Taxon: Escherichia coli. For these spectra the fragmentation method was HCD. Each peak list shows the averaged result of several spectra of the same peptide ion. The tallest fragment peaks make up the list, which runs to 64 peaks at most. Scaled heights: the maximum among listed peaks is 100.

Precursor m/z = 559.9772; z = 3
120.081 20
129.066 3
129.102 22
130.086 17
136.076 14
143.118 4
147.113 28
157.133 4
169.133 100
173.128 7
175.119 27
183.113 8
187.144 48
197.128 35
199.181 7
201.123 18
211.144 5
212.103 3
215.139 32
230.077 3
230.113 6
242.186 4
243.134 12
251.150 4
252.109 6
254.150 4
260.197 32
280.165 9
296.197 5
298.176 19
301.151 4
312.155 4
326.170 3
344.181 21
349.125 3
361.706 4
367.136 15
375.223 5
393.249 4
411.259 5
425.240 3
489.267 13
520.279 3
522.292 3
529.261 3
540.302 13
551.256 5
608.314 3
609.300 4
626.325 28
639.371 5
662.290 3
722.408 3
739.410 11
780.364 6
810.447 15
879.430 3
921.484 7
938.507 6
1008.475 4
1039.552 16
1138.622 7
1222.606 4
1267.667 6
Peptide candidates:
1) PVTLEVTQAIHNDLK - 99%
Modifications: none
Matched intensity: 81%
Cleavages seen: 13 of 14
Stretches of unproven order: P1-V2
Ions assigned:
169.133 a2
187.144 int. TL-CO
197.128 b2
215.139 int. TL
260.197 y2
626.325 y5
147.113 y1
129.102 y1-H2O
344.181 int. TLE
298.176 b3
201.123 int. VT
130.086 y1-NH3
1039.552 y9
367.136 int. HND
810.447 y7
489.267 y4
540.302 b5
243.134 int. LE
739.410 y6
280.165 b3-H2O
183.113 int. VT-H2O
1138.622 y10
173.128 int. VT-CO
938.507 y8
230.113 int. TQ
252.109 int. HN
1267.667 y11
639.371 b6
411.259 b4
375.223 y3
242.186 y2-H2O
301.151 int. TQA
251.150 int. IH
393.249 b4-H2O
609.300 y5-NH3
522.292 b5-H2O
326.170 int. TLE-H2O
608.314 y5-H2O
520.279 y9^2+
212.103 int. TQ-H2O
722.408 b7-H2O
230.077 int. ND